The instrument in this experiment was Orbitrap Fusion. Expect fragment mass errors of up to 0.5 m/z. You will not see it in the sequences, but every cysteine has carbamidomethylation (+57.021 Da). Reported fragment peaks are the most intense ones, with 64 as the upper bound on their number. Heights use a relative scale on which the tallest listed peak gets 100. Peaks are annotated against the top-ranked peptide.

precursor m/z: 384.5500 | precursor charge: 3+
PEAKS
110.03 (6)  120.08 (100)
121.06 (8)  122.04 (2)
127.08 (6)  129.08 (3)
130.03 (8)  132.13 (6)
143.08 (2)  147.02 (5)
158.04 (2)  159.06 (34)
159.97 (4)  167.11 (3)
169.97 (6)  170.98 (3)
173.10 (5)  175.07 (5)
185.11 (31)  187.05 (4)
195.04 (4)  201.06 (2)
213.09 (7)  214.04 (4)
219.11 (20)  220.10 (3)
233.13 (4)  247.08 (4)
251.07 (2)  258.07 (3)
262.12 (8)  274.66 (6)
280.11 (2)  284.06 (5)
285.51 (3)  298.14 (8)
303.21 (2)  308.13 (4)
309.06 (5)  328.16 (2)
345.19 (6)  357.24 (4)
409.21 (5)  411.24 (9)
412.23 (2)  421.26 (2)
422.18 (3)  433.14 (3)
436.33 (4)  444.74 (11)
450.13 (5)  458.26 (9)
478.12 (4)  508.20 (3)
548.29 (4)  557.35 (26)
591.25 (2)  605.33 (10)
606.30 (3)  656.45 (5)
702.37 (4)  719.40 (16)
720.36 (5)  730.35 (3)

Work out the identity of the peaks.
m/z 185.11: y1 +R[+10.0083]
m/z 298.14: y2 +L
m/z 411.24: y3 +L
m/z 548.29: y4 +H
m/z 605.33: y5 +G
m/z 719.40: y6 +N
m/z 247.08: b2 +FV
m/z 433.14: b3 +W
m/z 167.11: y1-18
m/z 219.11: a2
m/z 444.74: y7-17^2+ or y7-18^2+
m/z 110.03: imm. H
m/z 120.08: imm. F
m/z 159.06: imm. W
m/z 412.23: y3 13C
m/z 606.30: y5 13C
m/z 720.36: y6 13C

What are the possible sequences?
FVWNGHLLR[+10.0083] - secure, 99%

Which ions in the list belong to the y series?
y1, y2, y3, y4, y5 and y6.